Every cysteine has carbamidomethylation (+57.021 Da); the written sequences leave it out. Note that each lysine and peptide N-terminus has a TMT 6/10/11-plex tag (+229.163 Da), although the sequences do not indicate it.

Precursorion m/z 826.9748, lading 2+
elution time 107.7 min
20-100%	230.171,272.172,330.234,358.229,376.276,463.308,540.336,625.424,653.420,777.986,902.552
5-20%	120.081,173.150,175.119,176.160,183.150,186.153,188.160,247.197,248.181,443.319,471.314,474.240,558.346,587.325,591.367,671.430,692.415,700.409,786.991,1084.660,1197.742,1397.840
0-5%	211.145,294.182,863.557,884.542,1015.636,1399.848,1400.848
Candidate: QLS[+79.9663]LPLTQSK
Chance of being right: 99%
Not ruled out: nothing close
Chemical formula: C65[13C]8H128N15[15N]2O23P
Precursor mass error: +2.1 ppm
Bond coverage: 8 of 9
Protein match: Myotubularin-related protein 12 (Mtmr12, Q80TA6)
Species: Mus musculus
Order not fixed by the main ion series: P5-L6
Peak identities: 183.150 [int. LP-CO], 211.145 [int. LP], 230.171 [tag ion], 330.234 [a1], 358.229 [b1], 376.276 [y1], 443.319 [a2], 463.308 [y2], 471.314 [b2], 540.336 [b3-H3PO4], 591.367 [y3], 653.420 [b4-H3PO4], 692.415 [y4], 777.986 [parent-H3PO4(2+)], 863.557 [b6-H3PO4], 884.542 [y6-H2O], 902.552 [y6], 1015.636 [y7], 1084.660 [y8-H3PO4], 1197.742 [y9-H3PO4]

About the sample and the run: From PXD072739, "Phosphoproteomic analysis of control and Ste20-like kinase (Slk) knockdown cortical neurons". Species of origin: Mus musculus. Recorded for this sample: material: cultured cortical neurons; time: 14-15 days in vitro; medium: Basal Medium Eagle with B-27, FBS, glucose, L-glutamine; extract: phosphopeptide enrichment; mixed conditions: control vector (channels 126-128C) and Slk knockdown shRNA (channels 129N-131). Digested with trypsin. Instrument used: Q Exactive. Fragmentation used: HCD.